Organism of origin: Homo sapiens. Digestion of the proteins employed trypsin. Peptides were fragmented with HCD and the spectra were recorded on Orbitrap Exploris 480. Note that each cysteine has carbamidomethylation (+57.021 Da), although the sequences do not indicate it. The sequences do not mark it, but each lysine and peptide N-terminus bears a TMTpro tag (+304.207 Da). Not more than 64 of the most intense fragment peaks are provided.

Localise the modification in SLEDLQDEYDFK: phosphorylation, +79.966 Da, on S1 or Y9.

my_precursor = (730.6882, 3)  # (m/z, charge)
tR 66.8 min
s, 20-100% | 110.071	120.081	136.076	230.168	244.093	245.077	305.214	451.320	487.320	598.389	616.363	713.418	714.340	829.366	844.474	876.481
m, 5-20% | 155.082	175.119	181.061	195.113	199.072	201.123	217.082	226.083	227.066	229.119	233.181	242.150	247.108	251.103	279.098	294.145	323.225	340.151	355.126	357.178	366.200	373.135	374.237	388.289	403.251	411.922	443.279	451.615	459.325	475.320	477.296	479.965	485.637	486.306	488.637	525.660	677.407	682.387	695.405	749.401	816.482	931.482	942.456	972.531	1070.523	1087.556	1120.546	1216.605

b3 at 714.340, b4 at 829.366 and y4 at 876.481 will fit S1 but will not fit Y9. The peptide is S[Phospho]LEDLQDEYDFK, with the modification on S1.

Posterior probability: 99%
Labelled peaks: 451.320: y1; 598.389: y2; 713.418: y3; 876.481: y4; 1120.546: y6; 714.340: b3; 829.366: b4; 942.456: b5; 1070.523: b6; 695.405: y3-H2O; 487.320: b2-H3PO4; 616.363: b3-H3PO4; 844.474: b5-H3PO4; 972.531: b6-H3PO4; 1087.556: b7-H3PO4; 1216.605: b8-H3PO4; 201.123: int(DL-CO); 217.082: int(ED-CO); 227.066: int(ED-H2O); 229.119: int(DL); 242.150: int(LQ); 244.093: int(QD); 245.077: int(ED); 251.103: int(YD-CO); 279.098: int(YD); 355.126: int(QDE-H2O); 357.178: int(DLQ); 373.135: int(QDE); 120.081: immonium F; 136.076: immonium Y; 305.214: whole tag